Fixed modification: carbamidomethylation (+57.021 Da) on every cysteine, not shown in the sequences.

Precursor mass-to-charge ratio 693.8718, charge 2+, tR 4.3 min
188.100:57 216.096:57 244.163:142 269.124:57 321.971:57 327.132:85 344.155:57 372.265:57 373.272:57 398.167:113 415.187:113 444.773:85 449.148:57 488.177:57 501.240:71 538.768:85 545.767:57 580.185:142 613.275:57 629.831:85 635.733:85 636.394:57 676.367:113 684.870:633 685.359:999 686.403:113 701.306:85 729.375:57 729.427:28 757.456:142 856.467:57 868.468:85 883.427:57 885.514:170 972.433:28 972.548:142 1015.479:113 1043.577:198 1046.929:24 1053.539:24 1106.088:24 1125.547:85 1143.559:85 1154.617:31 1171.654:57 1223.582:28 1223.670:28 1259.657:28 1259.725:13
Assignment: QSQASQASLNKPK, 99%
Formula: C57H99N19O21
Matched intensity: 74%
Cleavages seen: 9 of 12
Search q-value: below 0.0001
Marked peaks: [(188.100, "a2"), (216.096, "b2"), (244.163, "y2"), (327.132, "b3-NH3"), (344.155, "b3"), (372.265, "y3"), (398.167, "b4-NH3"), (415.187, "b4"), (629.831, "y12 2+"), (684.870, "p-H2O 2+"), (685.359, "p-NH3 2+"), (686.403, "y6"), (701.306, "b7"), (757.456, "y7"), (868.468, "y8-NH3"), (883.427, "b9-H2O"), (885.514, "y8"), (972.548, "y9"), (1015.479, "b10"), (1043.577, "y10"), (1125.547, "b11-H2O"), (1143.559, "b11"), (1154.617, "y11-NH3"), (1171.654, "y11"), (1223.582, "b12-NH3")]

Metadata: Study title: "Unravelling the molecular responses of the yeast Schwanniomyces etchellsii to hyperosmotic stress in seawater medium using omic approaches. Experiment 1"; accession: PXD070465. Recorded for this sample: organism: Schwanniomyces etchellsii; strain: CECT 11406; material: yeast cells. Peptides were generated by digestion with trypsin. Spectra from TripleTOF 6600+.